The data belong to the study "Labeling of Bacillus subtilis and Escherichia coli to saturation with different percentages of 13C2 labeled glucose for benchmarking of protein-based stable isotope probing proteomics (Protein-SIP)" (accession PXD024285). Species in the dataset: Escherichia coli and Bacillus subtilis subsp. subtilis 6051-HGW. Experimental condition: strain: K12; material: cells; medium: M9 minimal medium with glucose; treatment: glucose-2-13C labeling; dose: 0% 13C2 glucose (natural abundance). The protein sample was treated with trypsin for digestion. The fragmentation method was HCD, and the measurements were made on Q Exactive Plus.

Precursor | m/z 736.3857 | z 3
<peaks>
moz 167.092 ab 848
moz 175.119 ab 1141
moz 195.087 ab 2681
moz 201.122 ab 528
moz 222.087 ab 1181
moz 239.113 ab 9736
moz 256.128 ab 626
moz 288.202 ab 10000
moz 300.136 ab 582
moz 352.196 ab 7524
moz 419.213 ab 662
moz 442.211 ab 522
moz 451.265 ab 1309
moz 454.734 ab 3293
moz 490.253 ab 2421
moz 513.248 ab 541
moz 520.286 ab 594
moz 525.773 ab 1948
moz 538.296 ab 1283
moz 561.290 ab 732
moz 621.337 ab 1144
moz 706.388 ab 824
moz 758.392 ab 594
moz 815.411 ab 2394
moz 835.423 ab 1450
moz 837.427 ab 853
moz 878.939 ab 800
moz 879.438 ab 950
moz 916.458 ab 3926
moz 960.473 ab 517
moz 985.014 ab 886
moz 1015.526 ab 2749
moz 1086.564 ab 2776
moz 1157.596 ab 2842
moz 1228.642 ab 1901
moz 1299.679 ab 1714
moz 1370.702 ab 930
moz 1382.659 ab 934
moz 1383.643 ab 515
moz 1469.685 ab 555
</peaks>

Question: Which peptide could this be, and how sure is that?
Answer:
- THLVSPAMAAAAAVTGHFADIR, firm

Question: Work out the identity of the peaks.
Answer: int(GH-CO) (167.09); y(1) (175.12); int(GH) (195.09); int(VT) (201.12); b(2) (239.11); int(SPA) (256.13); y(2) (288.20); int(PAM) (300.14); b(3) (352.20); b(8)++ (419.21); int(PAMAA) (442.21); b(4) (451.27); b(9)++ (454.73); b(10)++ (490.25); int(PAMAAA) (513.25); b(5)-H2O (520.29); b(11)++ (525.77); b(5) (538.30); b(12)++ (561.29); y(5) (621.34); b(7) (706.39); y(6) (758.39); y(7) (815.41); y(17)++ (835.42); b(8) (837.43); y(18)++ (878.94); y(18)++ isotope (879.44); y(8) (916.46); b(20)++ (960.47); y(20)++ (985.01); y(9) (1015.53); y(10) (1086.56); y(11) (1157.60); y(12) (1228.64); y(13) (1299.68); y(14) (1370.70)

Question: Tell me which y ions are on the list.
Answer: y1, y2, y5, y6, y7, y8, y9, y10, y11, y12, y13, y14, y17, y18 and y20.

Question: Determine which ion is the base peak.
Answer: That peak, m/z 288.202, is y(2): the last 2 residues (IR), charge 1+.

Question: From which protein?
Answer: 3-isopropylmalate dehydratase large subunit (leuC, Q8XA00, Escherichia coli), residues 442 to 463.